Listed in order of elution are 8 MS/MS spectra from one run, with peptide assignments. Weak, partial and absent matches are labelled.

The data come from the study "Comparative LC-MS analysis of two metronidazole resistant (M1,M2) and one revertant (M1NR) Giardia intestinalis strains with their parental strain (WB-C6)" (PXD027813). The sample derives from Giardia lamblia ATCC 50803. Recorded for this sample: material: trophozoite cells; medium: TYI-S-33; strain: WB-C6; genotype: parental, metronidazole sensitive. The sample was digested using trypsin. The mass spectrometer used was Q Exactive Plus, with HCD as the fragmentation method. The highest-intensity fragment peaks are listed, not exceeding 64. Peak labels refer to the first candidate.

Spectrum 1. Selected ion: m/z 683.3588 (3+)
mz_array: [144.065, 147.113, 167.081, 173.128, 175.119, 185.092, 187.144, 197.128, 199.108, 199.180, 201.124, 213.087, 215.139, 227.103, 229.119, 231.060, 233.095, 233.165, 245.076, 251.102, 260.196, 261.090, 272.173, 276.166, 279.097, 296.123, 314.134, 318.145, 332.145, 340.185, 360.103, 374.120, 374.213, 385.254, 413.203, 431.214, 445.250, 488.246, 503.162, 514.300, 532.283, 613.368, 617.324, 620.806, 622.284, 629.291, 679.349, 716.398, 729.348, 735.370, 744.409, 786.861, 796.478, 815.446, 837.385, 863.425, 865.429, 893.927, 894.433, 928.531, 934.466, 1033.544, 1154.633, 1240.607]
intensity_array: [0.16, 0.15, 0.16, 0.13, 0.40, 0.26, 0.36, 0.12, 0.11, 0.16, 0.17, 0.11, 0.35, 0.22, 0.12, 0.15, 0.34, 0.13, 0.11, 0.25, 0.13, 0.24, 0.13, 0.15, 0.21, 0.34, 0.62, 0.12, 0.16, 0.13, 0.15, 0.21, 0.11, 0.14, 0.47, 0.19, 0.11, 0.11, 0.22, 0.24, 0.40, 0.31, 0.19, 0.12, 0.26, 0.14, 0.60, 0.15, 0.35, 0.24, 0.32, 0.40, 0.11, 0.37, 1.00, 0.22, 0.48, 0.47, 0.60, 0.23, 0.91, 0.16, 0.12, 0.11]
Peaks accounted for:
y1+: 175.119
y2+: 272.173
y3+: 385.254
y4+: 514.300
y5+: 613.368
y6+: 744.409
y7+: 815.446
y8+: 928.531
y10+: 1154.633
b2+: 215.139
b10++: 617.324
b2-H2O+: 197.128
b7-H3PO4+: 796.478
a2+: 187.144
IPE internal: 340.185
Plausible peptides:
#1 TIRKS[+79.9663]DIPELAMVEIPR (60%)
#2 T[+79.9663]IRKSDIPELAMVEIPR (30%)
Positional isomers that this scan does not fully resolve.

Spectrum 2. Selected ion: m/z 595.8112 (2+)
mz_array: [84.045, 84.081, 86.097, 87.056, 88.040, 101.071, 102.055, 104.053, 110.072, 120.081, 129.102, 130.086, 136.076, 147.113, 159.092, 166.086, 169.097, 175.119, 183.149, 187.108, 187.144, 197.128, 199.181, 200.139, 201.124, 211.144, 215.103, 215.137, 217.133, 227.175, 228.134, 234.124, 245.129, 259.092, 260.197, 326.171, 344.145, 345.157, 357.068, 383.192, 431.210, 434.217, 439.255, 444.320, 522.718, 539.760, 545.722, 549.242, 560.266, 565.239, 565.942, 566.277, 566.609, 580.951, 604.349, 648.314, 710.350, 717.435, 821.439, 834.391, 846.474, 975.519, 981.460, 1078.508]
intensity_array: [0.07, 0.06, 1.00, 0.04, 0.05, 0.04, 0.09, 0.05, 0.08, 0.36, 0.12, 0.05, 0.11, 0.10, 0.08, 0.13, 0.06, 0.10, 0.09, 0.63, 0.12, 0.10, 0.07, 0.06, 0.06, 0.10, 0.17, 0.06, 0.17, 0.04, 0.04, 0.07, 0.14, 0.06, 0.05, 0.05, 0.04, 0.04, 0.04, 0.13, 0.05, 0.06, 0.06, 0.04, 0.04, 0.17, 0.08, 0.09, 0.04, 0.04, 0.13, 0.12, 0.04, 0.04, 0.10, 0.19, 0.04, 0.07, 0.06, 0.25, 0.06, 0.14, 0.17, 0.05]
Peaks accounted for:
y1+: 147.113
y2+: 260.197
y4+: 444.320
y5+: 604.349
y6+: 717.435
y7+: 846.474
y8+: 975.519
b2+: 215.103
b3+: 344.145
y1-H2O+: 129.102
y1-NH3+: 130.086
a1+: 88.040
a2+: 187.108
IC[+57.0215]A internal: 345.157
immonium E-H2O: 84.045
immonium K-NH3: 84.081
immonium L/I: 86.097
immonium E: 102.055
Plausible peptides:
#1 DVEEIC[+57.0215]ALLK via the M+1 peak (95%)
Matched intensity: 41%; Bond coverage: 7 of 9; Residues whose order the peaks leave open: D1-V2, A7-L8

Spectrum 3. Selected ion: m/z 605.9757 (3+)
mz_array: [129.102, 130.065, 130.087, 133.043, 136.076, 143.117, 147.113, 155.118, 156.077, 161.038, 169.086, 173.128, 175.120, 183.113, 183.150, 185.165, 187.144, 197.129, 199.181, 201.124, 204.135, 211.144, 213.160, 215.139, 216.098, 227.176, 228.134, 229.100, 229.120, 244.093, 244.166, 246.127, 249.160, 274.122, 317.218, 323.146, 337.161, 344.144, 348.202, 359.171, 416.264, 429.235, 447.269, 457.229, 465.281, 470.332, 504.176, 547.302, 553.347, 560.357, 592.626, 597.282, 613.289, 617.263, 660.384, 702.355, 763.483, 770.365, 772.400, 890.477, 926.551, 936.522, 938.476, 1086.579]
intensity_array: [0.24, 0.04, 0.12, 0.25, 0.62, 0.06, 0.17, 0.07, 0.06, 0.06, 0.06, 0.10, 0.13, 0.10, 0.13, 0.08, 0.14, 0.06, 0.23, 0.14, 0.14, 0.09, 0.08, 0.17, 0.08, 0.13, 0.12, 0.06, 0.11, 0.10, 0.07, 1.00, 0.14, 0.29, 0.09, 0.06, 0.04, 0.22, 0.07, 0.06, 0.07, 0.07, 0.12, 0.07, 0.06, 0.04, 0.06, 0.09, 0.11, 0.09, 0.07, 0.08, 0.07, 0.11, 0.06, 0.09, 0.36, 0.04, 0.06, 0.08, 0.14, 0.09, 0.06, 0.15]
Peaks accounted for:
y1+: 147.113
y2+: 204.135
y3+: 317.218
y5+: 553.347
y7+: 763.483
y8+: 926.551
y9+: 1086.579
b2+: 274.122
b5+: 617.263
y1-H2O+: 129.102
y1-NH3+: 130.087
a1+: 133.043
a2+: 246.127
PI-CO internal: 183.150
VI-CO internal: 185.165
IL-CO internal: 199.181
LD-CO internal: 201.124
PI internal: 211.144
VI internal: 213.160
IL internal: 227.176
LD internal: 229.120
LDD internal: 344.144
PIH internal: 348.202
PIHV internal: 447.269
ILDD internal: 457.229
DDIC[+57.0215] internal: 504.176
PIHVI internal: 560.357
immonium Y: 136.076
Plausible peptides:
#1 C[+57.0215]ILDDIC[+57.0215]YPIHVIGK (99%)
Matched intensity: 66%; Bond coverage: 9 of 14; Specificity: one end was not made by the enzyme; Residues whose order the peaks leave open: C1-I2, L3-D5, P9-I10, H11-V12

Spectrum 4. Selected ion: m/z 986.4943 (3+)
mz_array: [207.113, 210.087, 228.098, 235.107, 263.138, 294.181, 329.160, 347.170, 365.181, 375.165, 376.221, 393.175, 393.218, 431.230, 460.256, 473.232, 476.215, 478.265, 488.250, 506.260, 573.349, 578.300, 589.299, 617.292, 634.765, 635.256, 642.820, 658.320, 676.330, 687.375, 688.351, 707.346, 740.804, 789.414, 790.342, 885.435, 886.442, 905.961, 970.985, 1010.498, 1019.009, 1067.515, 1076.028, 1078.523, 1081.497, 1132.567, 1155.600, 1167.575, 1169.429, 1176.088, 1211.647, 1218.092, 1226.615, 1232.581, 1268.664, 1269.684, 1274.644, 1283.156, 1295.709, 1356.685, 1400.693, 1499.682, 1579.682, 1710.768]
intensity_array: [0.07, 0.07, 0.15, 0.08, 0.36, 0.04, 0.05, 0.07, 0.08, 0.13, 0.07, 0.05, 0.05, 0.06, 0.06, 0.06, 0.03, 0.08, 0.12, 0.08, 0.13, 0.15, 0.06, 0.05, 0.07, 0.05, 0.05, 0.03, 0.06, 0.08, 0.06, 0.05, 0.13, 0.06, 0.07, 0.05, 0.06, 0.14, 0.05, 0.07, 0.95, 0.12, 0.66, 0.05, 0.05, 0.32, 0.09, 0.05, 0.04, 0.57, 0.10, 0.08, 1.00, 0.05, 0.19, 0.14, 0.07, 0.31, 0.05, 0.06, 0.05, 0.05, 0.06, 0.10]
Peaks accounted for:
y4+: 573.349
y6++: 393.218
y7++: 473.232
y9+: 1155.600
y9++: 578.300
y10++: 642.820
y11++: 707.346
y15++: 905.961
y17++: 1019.009
y18++: 1076.028
y19++: 1132.567
y20++: 1176.088
y21++: 1226.615
y22++: 1283.156
y23++: 1356.685
b4+: 393.175
b5+: 506.260
y17-NH3++: 1010.498
y18-NH3++: 1067.515
y20-NH3++: 1167.575
y21-NH3++: 1218.092
y22-NH3++: 1274.644
b3-H2O+: 228.098
b4-H2O+: 375.165
b5-H2O+: 488.250
b6-H2O+: 589.299
b7-H2O+: 676.330
b8-H2O+: 789.414
a4+: 365.181
a5+: 478.265
SF-CO internal: 207.113
SF internal: 235.107
Plausible peptides:
#1 GTSFLTSLNPEGNLLEEPIC[+57.0215]PDELRR (99%)
Matched intensity: 71%; Bond coverage: 14 of 25; Specificity: one end was not made by the enzyme; Residues whose order the peaks leave open: G1-S3, P10-E11, G12-L15, P18-I19, P21-D22, E23-R26

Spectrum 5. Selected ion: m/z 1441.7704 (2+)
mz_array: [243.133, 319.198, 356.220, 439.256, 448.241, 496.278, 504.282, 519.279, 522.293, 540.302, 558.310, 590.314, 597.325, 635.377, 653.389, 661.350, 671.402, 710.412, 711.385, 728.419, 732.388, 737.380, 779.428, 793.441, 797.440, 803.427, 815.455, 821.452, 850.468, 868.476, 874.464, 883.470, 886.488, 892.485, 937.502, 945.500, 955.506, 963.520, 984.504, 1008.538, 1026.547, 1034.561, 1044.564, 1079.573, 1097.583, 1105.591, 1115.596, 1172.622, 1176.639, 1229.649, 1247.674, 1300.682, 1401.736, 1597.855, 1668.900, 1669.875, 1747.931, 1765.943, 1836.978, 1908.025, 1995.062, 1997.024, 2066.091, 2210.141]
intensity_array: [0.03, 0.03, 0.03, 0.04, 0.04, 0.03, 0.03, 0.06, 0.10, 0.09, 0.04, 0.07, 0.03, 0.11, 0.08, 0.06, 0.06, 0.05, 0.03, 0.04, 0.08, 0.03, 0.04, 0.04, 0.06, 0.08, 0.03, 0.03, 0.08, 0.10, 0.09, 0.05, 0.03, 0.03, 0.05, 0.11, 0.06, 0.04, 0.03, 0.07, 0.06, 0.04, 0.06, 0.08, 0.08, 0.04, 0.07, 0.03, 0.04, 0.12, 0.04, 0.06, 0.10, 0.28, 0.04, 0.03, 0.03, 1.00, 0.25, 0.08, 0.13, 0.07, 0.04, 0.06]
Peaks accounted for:
y3+: 319.198
y4+: 448.241
y5+: 519.279
y6+: 590.314
y7+: 661.350
y8+: 732.388
y9+: 803.427
y10+: 874.464
y11+: 945.500
y14+: 1172.622
y15+: 1229.649
y16+: 1300.682
y17+: 1401.736
y19+: 1597.855
y20+: 1668.900
y21++: 883.470
y23+: 1908.025
y24+: 1995.062
y25+: 2066.091
y27+: 2210.141
y27++: 1105.591
b2+: 243.133
b3+: 356.220
b5+: 558.310
b6+: 671.402
b7+: 728.419
b8+: 815.455
b9+: 886.488
b11+: 1044.564
b12+: 1115.596
b20+: 1765.943
b21+: 1836.978
b4-H2O+: 439.256
b5-H2O+: 540.302
b6-H2O+: 653.389
b7-H2O+: 710.412
b8-H2O+: 797.440
b9-H2O+: 868.476
b10-H2O+: 955.506
b11-H2O+: 1026.547
b12-H2O+: 1097.583
b20-H2O+: 1747.931
Plausible peptides:
#1 ELLTTLGSASAAPAPVTAGGAVAAAAAAAETAK via the M+2 peak (99%)
Matched intensity: 79%; Bond coverage: 27 of 32; Residues whose order the peaks leave open: E1-L2, P15-V16, T31-K33

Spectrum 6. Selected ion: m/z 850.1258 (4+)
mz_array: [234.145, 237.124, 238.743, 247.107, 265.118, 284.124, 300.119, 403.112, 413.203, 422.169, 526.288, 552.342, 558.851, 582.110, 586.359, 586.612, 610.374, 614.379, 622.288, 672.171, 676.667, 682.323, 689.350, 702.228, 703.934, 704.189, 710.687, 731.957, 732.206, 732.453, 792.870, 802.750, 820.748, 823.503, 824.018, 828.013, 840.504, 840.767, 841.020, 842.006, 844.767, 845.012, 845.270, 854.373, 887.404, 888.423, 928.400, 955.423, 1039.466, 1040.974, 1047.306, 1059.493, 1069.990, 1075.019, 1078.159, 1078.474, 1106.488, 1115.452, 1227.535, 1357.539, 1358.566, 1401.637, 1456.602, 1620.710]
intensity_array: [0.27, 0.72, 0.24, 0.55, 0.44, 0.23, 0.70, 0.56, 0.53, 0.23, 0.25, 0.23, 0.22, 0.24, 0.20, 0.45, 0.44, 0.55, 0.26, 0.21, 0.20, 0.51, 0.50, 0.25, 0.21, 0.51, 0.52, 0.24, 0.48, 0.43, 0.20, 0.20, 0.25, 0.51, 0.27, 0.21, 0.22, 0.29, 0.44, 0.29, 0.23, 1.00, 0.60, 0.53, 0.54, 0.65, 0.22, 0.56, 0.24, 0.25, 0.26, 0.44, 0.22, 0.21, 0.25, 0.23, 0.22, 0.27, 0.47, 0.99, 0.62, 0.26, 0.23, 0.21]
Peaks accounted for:
y3+: 422.169
y5+: 682.323
y11+: 1401.637
b2+: 265.118
b2-H2O+: 247.107
a2+: 237.124
Plausible peptides:
#1 YTESAYNLIEHNC[+57.0215]NHFSDEFLQFLC[+57.0215]DK via the M+3 peak (35%)
#2 YTESAYNLIEHNC[+57.0215]N[+0.9840]HFSDEFLQFLC[+57.0215]DK via the M+2 peak (10%)
#3 YTESAYNLIEHN[+0.9840]C[+57.0215]NHFSDEFLQFLC[+57.0215]DK via the M+2 peak (10%)
Deamidation and a 13C precursor both add about 1 Da.

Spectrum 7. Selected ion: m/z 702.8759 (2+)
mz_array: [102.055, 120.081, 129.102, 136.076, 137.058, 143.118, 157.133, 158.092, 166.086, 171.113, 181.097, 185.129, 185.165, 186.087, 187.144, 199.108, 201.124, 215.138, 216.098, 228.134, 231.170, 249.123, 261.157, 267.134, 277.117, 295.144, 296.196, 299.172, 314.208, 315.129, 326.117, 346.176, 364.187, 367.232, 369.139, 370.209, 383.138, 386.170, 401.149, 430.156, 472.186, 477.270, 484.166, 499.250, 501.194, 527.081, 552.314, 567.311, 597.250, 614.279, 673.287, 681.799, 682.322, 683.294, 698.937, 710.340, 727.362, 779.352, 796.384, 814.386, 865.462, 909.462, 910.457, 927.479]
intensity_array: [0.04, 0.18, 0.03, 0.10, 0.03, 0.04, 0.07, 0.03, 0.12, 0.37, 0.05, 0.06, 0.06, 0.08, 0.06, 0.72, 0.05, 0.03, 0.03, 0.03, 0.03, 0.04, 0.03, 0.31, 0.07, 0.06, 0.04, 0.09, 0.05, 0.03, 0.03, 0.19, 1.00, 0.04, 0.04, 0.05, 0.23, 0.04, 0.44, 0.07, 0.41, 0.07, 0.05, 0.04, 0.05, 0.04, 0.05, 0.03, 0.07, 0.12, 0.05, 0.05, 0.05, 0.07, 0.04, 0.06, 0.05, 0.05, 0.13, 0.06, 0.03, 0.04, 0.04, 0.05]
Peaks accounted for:
y1+: 166.086
y2+: 267.134
y3+: 364.187
y4+: 477.270
b2+: 185.129
b3+: 299.172
b4+: 370.209
b5+: 499.250
b6+: 614.279
b7+: 727.362
b8+: 814.386
b9+: 927.479
y2-H2O+: 249.123
y3-H2O+: 346.176
b6-NH3+: 597.250
b7-NH3+: 710.340
b8-H2O+: 796.384
b9-H2O+: 909.462
b9-NH3+: 910.457
a2+: 157.133
AN-CO internal: 158.092
PT-CO internal: 171.113
PT-H2O internal: 181.097
AN internal: 186.087
PT internal: 199.108
IS internal: 201.124
ISL-H2O internal: 296.196
ISL internal: 314.208
NAE internal: 315.129
ANAE internal: 386.170
NAED internal: 430.156
immonium E: 102.055
immonium F: 120.081
Plausible peptides:
#1 IANAEDISLLPTF via the M+1 peak (99%)
Matched intensity: 65%; Bond coverage: 11 of 12; Residues whose order the peaks leave open: I1-A2

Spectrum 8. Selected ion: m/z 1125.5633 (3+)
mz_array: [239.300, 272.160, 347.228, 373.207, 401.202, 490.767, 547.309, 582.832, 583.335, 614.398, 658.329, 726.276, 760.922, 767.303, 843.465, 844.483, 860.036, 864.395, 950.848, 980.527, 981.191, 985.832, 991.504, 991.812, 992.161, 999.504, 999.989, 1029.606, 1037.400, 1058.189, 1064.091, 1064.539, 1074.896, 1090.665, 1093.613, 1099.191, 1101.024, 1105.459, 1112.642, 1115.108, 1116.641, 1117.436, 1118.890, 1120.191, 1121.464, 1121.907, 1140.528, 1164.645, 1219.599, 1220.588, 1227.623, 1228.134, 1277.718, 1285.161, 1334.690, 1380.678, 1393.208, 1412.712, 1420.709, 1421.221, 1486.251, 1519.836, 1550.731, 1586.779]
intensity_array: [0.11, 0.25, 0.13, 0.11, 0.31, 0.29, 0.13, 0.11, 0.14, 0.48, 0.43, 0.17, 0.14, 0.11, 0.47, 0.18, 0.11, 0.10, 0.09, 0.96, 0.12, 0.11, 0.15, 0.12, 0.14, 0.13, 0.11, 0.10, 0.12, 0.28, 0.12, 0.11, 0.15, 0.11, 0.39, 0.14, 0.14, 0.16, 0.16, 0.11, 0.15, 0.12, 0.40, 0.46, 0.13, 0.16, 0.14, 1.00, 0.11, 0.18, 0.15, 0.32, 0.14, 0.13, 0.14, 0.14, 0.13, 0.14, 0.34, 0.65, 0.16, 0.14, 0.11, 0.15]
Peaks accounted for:
y6+: 614.398
y8+: 843.465
y9+: 980.527
y9++: 490.767
y10+: 1093.613
y10++: 547.309
y11+: 1164.645
y11++: 582.832
y12+: 1277.718
y14+: 1519.836
y23++: 1285.161
y25++: 1393.208
b3+: 272.160
b4+: 401.202
y26-H2O++: 1412.712
a4+: 373.207
y11++ 13C: 583.335
Plausible peptides:
#1 SLAEMGDTHNNVETNLQNQIAIHNDAIAALR via the M+1 peak (90%)
Matched intensity: 40%; Bond coverage: 11 of 30; Residues whose order the peaks leave open: S1-A3, M5-G6, D7-T8, H9-Q17, N18-Q19, N24-D25, A26-R31